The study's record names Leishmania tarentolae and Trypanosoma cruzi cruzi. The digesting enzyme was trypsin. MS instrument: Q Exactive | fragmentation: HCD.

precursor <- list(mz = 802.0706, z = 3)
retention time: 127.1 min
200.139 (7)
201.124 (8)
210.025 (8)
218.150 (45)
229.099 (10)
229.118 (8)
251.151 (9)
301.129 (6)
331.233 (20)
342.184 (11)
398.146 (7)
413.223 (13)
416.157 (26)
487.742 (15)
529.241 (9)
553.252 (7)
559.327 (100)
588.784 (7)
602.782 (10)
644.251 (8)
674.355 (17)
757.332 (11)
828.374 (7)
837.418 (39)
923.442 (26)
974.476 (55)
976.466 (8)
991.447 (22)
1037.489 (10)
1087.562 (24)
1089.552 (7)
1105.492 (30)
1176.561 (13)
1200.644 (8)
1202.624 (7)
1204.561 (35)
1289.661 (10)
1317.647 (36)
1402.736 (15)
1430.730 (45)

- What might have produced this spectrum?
  1. LDTGFREGDNVLIHYDPMLAK (confidence 0.99)

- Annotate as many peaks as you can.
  {"y2-H2O": 200.139, "a2": 201.124, "y2": 218.150, "internal PM": 229.099, "b2": 229.118, "internal IH": 251.151, "internal HY": 301.129, "y3": 331.233, "internal PML": 342.184, "internal PMLA": 413.223, "internal HYD": 416.157, "y8²⁺": 487.742, "internal IHYD": 529.241, "b10²⁺": 553.252, "y5": 559.327, "b11²⁺": 602.782, "y6": 674.355, "y7": 837.418, "b16²⁺": 923.442, "y8": 974.476, "b9": 991.447, "b18²⁺": 1037.489, "y9": 1087.562, "b10": 1105.492, "a11": 1176.561, "y10": 1200.644, "b11": 1204.561, "b12": 1317.647, "a13": 1402.736, "b13": 1430.730}

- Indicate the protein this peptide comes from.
  Methylcrotonoyl-coa carboxylase biotinylated subunitprotein-like protein (LtaPh_3136200, A0A640KPA4, Leishmania tarentolae), residues 435 to 455.

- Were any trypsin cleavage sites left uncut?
  Count: 1. Location: after R6.

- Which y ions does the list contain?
  y2, y3, y5, y6, y7, y8, y9 and y10.